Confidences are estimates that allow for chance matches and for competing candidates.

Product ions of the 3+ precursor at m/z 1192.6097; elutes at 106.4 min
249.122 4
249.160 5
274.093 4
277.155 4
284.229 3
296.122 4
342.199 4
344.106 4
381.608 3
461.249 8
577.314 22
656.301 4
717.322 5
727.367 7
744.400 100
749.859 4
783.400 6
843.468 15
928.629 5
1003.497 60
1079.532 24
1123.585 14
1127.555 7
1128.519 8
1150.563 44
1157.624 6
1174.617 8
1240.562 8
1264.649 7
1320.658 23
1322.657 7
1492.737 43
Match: YLGGTQDPAQKEDLLLDLIGDGLFC(+57.02)VPSVNTAR
How sure: 0.90
PTMs: carbamidomethylation on C25; Chemical formula: C157H251N41O52S; Calculated mass: 3574.7977 Da; Explained intensity: 70%; Bonds covered: 8 of 32; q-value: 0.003; Measured neutral mass: 3574.807 Da; Order taken from the database: Y1-L2, G3-I19, G20-D21, G22-L23, P27-V29, N30-R33
Interpreted peaks:
- a2, 249.16
- b2, 277.16
- int DLL, 342.20
- y4, 461.25
- b7-H2O, 717.32
- y7-NH3, 727.37
- y7, 744.40
- b14-H2O²⁺, 749.86
- y8, 843.47
- y9, 1003.50
- y10, 1150.56
- y23-NH3²⁺, 1264.65
- y12, 1320.66
- y14, 1492.74

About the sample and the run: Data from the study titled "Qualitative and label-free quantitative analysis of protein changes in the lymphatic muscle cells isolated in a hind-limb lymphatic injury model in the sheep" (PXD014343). Derived from Ovis aries. The sample: material: primary lymphatic muscle cells (cultured); medium: DMEM high glucose with 10% fetal bovine serum; pooling: cells pooled from three sheep by leg of origin. Proteolysis was carried out with trypsin. MS/MS acquired on Q Exactive.